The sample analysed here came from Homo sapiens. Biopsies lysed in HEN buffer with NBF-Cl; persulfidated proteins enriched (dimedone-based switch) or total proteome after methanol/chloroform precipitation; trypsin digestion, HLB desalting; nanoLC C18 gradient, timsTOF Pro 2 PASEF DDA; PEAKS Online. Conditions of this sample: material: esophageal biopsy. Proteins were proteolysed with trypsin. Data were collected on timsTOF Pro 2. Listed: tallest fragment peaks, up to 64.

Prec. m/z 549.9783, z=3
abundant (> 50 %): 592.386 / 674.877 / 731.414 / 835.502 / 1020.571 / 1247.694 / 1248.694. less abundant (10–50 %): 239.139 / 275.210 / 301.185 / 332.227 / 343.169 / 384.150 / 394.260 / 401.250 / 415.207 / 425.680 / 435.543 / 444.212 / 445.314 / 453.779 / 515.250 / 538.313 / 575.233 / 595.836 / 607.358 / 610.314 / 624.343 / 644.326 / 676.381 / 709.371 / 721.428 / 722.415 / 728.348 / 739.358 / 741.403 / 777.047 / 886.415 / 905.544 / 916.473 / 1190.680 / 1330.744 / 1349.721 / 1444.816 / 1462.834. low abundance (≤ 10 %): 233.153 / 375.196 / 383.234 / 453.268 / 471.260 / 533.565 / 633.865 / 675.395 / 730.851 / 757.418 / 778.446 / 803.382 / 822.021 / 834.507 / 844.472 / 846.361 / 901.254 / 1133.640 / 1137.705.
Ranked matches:
#1 SVLTGGLDALEFIGKK [0.99]
Mods: none | Formula: C75H126N18O23 | Calculated monoisotopic mass: 1646.9243 Da | Precursor error: -6.8 ppm | Share of listed intensity explained: 50% | Bond coverage: 13 of 15 | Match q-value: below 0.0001 | Protein: Protein NOXP20 (FAM114A1, Q8IWE2) | Location: 222-237 | Measured neutral mass: 1646.913 Da
Peak identities: 674.877 (y13^2), 1020.571 (y9), 731.414 (y14^2), 592.386 (y5), 1247.694 (y12), 722.415 (y14-H2O^2), 905.544 (y8), 595.836 (y11^2), 1330.744 (y13-H2O), 721.428 (y6), 624.343 (y12^2), 332.227 (y3), 445.314 (y4), 1444.816 (y14-NH3), 1190.680 (y11), 275.210 (y2), 834.507 (y7), 453.268 (y8^2), 383.234 (b4-H2O), 1133.640 (y10)